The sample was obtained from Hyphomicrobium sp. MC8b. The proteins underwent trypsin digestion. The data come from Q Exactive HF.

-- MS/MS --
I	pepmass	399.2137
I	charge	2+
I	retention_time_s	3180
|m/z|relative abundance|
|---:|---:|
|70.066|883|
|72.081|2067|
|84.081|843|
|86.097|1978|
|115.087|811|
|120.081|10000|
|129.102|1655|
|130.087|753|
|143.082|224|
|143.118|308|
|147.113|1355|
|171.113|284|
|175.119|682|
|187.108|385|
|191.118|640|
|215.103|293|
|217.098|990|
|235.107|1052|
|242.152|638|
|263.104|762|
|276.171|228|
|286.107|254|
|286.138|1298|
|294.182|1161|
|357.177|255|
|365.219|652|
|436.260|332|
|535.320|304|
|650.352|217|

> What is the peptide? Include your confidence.
FDVAAFK
How sure: high

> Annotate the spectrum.
* 72.08 = immonium V
* 84.08 = immonium K-NH3
* 115.09 = internal-AA-CO
* 120.08 = immonium F
* 129.10 = y1-H2O
* 130.09 = y1-NH3
* 143.08 = internal-AA
* 143.12 = internal-VA-CO
* 147.11 = y1
* 171.11 = internal-VA
* 187.11 = internal-DV-CO
* 215.10 = internal-DV
* 235.11 = a2
* 242.15 = internal-VAA
* 263.10 = b2
* 276.17 = y2-H2O
* 286.14 = internal-DVA
* 294.18 = y2
* 357.18 = internal-DVAA
* 365.22 = y3
* 436.26 = y4
* 535.32 = y5
* 650.35 = y6

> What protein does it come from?
ABC transporter, substrate binding protein, PQQ-dependent alcohol dehydrogenase system (SAMN04488557_3893, A0A1I7NW38, Hyphomicrobium facile), residues 342 to 348.

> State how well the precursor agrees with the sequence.
The mass error is +1.1 ppm, as the calculated m/z is 399.2132.

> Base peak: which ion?
Peak at m/z 120.081, assigned immonium F: the immonium ion of phenylalanine.

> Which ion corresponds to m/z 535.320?
Peak m/z 535.320 -> y5: the last 5 residues (VAAFK), charge 1+.